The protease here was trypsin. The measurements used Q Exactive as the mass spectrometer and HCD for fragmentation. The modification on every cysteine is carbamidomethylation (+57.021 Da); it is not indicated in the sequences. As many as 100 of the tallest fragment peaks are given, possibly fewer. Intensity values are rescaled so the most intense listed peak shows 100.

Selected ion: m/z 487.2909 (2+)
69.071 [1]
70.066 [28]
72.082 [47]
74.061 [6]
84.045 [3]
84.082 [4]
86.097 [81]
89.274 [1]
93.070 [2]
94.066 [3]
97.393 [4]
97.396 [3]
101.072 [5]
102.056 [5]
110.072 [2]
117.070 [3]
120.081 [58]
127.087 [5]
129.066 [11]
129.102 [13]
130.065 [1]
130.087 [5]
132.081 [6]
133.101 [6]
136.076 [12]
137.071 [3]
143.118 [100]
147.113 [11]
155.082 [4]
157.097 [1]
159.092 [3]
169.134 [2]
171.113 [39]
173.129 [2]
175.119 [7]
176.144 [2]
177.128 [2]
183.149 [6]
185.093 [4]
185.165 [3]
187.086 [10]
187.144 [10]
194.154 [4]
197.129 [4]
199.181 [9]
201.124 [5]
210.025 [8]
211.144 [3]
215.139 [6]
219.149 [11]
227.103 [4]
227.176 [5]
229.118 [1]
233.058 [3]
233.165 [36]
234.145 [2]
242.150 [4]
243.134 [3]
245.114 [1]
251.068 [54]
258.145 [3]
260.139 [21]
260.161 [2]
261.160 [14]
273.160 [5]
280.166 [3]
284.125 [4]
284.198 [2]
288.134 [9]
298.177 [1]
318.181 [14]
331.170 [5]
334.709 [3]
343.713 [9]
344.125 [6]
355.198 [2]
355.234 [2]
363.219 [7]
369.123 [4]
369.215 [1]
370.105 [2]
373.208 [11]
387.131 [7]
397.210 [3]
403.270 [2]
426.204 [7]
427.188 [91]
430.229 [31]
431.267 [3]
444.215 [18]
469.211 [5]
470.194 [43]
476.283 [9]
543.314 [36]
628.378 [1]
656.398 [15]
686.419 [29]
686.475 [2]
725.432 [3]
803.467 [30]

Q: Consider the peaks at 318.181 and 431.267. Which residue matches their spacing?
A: Between the peaks lies a gap of 113.086, matching leucine or isoleucine (L/I), for which the residue mass is 113.084.

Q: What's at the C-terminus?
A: Lysine (K)

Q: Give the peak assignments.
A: 147.113 = y1, 373.208 = y3, 430.229 = y4, 543.314 = y5, 656.398 = y6, 803.467 = y7, 171.113 = b2, 318.181 = b3, 431.267 = b4, 129.102 = y1-H2O, 130.087 = y1-NH3, 258.145 = y2-H2O, 355.198 = y3-H2O, 143.118 = a2, 403.270 = a4, 127.087 = int(GP-CO), 155.082 = int(GP), 199.181 = int(II-CO), 227.103 = int(PE), 227.176 = int(II), 233.165 = int(FI-CO), 261.160 = int(FI), 284.125 = int(GPE), 284.198 = int(IIG), 397.210 = int(IGPE), 70.066 = immonium P, 72.082 = immonium V, 84.045 = immonium E-H2O, 84.082 = immonium K-NH3, 86.097 = immonium L/I, 102.056 = immonium E, 120.081 = immonium F

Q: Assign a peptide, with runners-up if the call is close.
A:
- AVFIIGPEK (confidence 99%)

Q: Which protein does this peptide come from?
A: Thioredoxin domain-containing protein (PLOB_00000674, A0ABN8N4E5), residues 131 to 139.

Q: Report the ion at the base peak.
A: Peak m/z 143.118 -> a2: the first 2 residues (AV), charge 1+, minus CO.

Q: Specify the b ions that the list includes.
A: b2, b3 and b4.

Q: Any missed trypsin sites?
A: Zero.